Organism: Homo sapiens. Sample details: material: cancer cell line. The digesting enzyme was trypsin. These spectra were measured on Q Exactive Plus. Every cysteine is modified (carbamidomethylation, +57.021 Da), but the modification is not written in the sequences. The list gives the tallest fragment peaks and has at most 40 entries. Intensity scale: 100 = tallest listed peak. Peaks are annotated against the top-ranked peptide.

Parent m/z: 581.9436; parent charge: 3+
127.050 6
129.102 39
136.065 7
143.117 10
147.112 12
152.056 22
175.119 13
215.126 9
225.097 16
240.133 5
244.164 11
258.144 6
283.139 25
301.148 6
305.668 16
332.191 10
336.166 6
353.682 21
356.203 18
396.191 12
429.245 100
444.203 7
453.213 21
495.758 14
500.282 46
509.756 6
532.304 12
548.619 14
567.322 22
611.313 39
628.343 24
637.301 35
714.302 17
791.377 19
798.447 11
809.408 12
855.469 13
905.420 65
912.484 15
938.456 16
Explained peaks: 147.112 -> y1; 332.191 -> y3; 429.245 -> y4; 215.126 -> y4^2; 500.282 -> y5; 628.343 -> y6; 798.447 -> y8; 855.469 -> y9; 912.484 -> y10; 356.203 -> b3; 129.102 -> y1-H2O; 258.144 -> y2-NH3; 611.313 -> y6-NH3; 637.301 -> b6-H3PO4; 791.377 -> b8-H3PO4; 396.191 -> b8-H3PO4^2; 905.420 -> b10-H3PO4; 453.213 -> b10-H3PO4^2; 509.756 -> b11-H3PO4^2; 283.139 -> int(PGQ)
Best hit: AQRPDS[+79.9663]PGGGLQAPGQK
Estimated confidence: firm
Modified residues: phosphorylation on S6; Elemental formula: C69H115N24O27P; Theoretical neutral mass: 1742.8101 Da; Intensity explained: 67%; Backbone bonds with an ion: 9 of 16; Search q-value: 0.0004; Taxon: Homo sapiens; Measured neutral mass: 1742.809 Da; Order taken from the database: A1-R3, P4-P7, G10-L11, G15-Q16